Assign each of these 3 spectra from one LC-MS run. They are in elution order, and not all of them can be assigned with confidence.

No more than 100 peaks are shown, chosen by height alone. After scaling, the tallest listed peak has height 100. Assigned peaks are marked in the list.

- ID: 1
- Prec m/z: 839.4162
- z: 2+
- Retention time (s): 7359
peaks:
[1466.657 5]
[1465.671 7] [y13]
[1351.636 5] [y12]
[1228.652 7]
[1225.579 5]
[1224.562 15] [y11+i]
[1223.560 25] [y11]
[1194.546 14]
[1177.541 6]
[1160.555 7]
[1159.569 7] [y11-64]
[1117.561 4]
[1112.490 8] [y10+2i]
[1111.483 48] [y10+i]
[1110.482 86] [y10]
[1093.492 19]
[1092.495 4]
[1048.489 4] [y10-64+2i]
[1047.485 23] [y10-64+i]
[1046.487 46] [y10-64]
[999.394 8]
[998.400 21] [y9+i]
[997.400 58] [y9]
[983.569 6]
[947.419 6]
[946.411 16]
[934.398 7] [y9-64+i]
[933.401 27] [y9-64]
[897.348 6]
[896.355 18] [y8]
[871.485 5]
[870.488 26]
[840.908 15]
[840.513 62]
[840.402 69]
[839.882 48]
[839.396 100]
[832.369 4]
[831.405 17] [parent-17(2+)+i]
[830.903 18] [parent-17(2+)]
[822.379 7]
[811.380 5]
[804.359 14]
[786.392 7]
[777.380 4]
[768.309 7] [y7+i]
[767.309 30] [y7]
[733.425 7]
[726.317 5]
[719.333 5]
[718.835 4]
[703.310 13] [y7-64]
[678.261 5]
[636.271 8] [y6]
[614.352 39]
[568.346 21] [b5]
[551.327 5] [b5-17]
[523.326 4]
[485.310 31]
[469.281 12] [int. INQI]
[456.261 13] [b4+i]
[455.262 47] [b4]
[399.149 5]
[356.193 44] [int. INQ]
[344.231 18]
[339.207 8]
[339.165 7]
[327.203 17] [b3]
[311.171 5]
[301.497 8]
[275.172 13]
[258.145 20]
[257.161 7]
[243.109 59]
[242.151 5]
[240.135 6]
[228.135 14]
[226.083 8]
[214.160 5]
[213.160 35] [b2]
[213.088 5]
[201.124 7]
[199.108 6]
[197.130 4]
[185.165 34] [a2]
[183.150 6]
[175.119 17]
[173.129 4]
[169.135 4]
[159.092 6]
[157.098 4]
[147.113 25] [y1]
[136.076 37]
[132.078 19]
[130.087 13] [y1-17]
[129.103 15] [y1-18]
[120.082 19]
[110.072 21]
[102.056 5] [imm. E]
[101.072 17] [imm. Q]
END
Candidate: VINQILTEMD[Dehydrated]GM[Oxidation]STK - 0.40 / VINQILTEMDGM[Oxidation]ST[Dehydrated]K - 0.25 / VINQILTEMDGM[Oxidation]S[Dehydrated]TK - 0.20
The site of the modification is ambiguous.

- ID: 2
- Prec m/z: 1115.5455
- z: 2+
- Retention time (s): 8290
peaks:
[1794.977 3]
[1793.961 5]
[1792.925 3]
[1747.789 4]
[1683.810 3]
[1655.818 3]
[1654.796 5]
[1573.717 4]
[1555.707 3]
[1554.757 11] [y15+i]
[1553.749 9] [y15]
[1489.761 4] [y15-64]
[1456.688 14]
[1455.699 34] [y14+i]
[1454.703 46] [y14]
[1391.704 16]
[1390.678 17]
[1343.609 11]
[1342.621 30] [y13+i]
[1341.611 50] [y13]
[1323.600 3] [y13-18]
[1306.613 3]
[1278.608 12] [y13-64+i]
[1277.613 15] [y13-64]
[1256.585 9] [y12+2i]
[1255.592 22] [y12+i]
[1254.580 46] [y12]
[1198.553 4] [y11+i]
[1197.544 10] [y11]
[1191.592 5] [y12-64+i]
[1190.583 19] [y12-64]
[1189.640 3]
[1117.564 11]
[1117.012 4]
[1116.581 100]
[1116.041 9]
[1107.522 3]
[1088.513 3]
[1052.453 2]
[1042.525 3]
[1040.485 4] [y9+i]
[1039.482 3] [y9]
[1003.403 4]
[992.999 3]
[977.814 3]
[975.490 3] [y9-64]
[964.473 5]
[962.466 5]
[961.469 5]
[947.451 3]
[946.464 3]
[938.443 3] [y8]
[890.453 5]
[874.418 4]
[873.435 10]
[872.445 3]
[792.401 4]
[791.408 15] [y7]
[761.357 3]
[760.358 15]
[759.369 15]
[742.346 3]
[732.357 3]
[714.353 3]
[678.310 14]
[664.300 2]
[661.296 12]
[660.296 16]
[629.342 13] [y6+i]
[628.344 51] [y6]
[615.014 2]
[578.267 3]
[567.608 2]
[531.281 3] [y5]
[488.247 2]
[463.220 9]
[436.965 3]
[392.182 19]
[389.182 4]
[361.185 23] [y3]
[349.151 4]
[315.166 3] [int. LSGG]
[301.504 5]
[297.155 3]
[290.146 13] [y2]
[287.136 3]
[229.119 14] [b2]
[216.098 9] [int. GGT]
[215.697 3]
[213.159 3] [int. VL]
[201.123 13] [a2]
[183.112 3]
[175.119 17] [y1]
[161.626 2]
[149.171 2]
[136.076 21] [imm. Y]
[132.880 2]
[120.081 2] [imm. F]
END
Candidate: DLFANNVLSGGTTM[Oxidation]YPGIADR picked at isotope +2 - 0.80

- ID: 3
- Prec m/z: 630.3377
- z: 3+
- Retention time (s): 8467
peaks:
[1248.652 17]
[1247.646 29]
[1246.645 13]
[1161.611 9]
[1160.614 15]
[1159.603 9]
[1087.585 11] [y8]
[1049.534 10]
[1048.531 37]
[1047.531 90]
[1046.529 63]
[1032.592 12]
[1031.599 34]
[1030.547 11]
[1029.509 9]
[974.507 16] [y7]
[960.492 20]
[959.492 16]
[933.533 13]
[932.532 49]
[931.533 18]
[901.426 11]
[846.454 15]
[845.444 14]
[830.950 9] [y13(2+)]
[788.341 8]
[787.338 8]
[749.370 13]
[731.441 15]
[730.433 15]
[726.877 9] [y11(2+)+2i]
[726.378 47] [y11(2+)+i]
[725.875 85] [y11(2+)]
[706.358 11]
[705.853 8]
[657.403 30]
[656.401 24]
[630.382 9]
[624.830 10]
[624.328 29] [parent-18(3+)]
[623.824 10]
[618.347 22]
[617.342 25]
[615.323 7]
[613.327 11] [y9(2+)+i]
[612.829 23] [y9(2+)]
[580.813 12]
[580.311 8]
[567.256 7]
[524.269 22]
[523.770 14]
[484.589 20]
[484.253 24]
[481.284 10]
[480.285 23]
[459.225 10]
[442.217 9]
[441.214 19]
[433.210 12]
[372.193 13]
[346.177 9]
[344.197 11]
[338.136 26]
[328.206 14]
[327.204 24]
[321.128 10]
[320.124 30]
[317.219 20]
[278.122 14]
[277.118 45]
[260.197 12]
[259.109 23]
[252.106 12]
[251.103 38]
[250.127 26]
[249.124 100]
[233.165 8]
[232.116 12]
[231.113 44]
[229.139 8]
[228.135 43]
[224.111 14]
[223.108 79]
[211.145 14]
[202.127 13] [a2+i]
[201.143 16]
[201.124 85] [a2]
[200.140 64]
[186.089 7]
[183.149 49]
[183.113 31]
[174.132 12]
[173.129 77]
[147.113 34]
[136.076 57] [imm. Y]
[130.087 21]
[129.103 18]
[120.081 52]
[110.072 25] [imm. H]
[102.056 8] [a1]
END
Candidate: EVPIPEHIDIYH[Carbamidomethyl]LTR - 0.70

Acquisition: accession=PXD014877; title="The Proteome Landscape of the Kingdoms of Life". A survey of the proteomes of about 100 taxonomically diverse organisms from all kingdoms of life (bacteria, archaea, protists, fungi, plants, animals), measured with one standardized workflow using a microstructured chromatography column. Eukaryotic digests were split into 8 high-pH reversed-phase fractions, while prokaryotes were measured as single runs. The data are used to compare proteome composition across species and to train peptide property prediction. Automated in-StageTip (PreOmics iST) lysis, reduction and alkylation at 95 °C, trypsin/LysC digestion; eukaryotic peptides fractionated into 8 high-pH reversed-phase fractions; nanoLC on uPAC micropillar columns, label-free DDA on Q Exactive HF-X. Experimental condition: organism: Gallus gallus; fraction: high-pH fraction 7. The digest was prepared with trypsin. How were the ions fragmented? By HCD.